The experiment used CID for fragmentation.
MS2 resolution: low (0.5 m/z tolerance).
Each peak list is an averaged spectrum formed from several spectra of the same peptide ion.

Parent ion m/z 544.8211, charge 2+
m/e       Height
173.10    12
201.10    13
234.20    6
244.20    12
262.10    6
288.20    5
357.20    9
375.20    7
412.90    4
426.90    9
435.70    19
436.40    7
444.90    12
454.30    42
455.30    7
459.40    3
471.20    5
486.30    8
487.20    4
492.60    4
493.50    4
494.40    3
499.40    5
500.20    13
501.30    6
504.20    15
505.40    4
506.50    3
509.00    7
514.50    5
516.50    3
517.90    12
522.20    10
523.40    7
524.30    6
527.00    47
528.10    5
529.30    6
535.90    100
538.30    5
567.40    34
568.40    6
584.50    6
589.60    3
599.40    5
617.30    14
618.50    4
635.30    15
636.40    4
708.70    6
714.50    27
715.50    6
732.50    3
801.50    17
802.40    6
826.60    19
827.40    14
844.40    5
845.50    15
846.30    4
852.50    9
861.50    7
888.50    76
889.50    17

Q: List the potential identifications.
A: SLSSFIPLPK
Confidence: 99%
Other contenders: none

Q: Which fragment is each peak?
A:
173.10,a2
201.10,b2
244.20,y2
288.20,b3
357.20,y3 or b4-H2O
375.20,b4
444.90,y8²⁺
454.30,y4
455.30,y4 iso1
504.20,b5-H2O
505.40,b5-H2O iso1
522.20,b5
535.90,prec-H2O²⁺
567.40,y5
568.40,y5 iso1
617.30,b6-H2O
635.30,b6
636.40,b6 iso1
714.50,y6
715.50,y6 iso1
732.50,b7
801.50,y7
802.40,y7 iso1
845.50,b8
888.50,y8
889.50,y8 iso1

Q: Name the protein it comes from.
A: Vitamin H transporter 1 (vht1, O13880), residues 288 to 297.

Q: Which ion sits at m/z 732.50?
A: That peak, m/z 732.50, is b7: the first 7 residues (SLSSFIP), charge 1+.